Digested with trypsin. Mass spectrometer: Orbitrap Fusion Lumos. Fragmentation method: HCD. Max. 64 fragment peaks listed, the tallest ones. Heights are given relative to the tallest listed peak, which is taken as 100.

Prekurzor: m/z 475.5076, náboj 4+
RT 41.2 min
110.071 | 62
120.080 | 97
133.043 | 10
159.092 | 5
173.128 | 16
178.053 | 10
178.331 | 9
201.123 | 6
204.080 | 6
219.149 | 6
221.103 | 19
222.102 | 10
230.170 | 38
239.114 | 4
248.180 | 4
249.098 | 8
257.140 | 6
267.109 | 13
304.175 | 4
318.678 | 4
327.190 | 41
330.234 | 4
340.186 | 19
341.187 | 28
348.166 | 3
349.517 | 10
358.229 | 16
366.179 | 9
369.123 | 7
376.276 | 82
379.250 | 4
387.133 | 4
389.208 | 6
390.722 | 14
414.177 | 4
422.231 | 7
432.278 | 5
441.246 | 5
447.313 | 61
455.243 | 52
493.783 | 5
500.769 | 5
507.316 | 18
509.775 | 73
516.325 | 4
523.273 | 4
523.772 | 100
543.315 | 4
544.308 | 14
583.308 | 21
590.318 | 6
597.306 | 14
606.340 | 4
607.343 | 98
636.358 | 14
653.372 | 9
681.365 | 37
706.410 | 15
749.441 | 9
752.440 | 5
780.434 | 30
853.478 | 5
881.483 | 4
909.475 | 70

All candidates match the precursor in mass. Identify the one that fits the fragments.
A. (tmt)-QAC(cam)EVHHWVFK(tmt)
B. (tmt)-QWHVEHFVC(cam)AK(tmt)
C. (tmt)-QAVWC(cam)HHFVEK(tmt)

(tmt)-QWHVEHFVC(cam)AK(tmt), option B. Matched b and y fragment ions: 2 for A, 17 for B and 2 for C.

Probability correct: 99%
Explained peaks: 523.772 b6(2+) | 607.343 y3 | 120.080 immonium F | 376.276 y1 | 909.475 b5 | 110.071 immonium H | 447.313 y2 | 455.243 b5(2+) | 230.170 intact tag | 681.365 b3 | 780.434 b4 | 341.187 b3(2+) | 358.229 b1 | 706.410 y4 | 597.306 b7(2+) | 544.308 b2 | 390.722 b4(2+) | 267.109 int. EH | 349.517 b6(3+) | 133.043 immonium C(cam) | 366.179 int. HVE | 653.372 a3 | 249.098 int. EH-18 | 590.318 y3-17 | 853.478 y5 | 159.092 immonium W | 752.440 a4 | 414.177 int. EHF | 330.234 a1 | 239.114 int. EH-28 | 304.175 y3(2+) | 881.483 a5 | 348.166 int. HVE-18